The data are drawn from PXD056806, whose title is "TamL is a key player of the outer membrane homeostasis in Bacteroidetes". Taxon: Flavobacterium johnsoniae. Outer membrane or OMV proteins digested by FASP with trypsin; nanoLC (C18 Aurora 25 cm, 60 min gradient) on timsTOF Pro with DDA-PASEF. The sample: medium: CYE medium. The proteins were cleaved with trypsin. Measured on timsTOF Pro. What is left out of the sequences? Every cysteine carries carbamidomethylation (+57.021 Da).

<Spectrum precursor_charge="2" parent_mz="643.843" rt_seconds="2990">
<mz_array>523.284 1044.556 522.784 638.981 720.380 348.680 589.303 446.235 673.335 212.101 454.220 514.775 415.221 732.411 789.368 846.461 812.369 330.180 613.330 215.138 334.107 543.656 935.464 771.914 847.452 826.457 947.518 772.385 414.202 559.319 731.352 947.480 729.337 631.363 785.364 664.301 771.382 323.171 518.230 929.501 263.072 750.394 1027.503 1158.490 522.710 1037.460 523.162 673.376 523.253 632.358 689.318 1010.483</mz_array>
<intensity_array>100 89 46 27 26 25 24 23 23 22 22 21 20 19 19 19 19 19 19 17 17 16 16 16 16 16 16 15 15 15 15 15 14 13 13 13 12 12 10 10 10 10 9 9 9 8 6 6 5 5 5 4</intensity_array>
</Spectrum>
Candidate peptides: {"EIPTNTIEEIK": 0.99}
Molecular formula: C56H95N13O21 | Calculated monoisotopic mass: 1285.6765 Da | Share of listed intensity explained: 29% | Bond coverage: 6 of 10 | Protein match: TonB-dependent Receptor Plug Domain (SAMN05444388_10947, A0A1M5RXU6) | Residues: 220-230 | Precursor neutral mass: 1285.671 Da | Residues the ladder does not order: E1-I2, I7-E9, I10-K11
Marked peaks: {"a2": 215.14, "internal PTNT": 414.20, "y7-17^2": 415.22, "y9^2": 522.78, "y5": 631.36, "y6": 732.41, "y7": 846.46, "y8-18": 929.50, "y8": 947.52, "b9-17": 1010.48, "b9": 1027.50, "y9": 1044.56}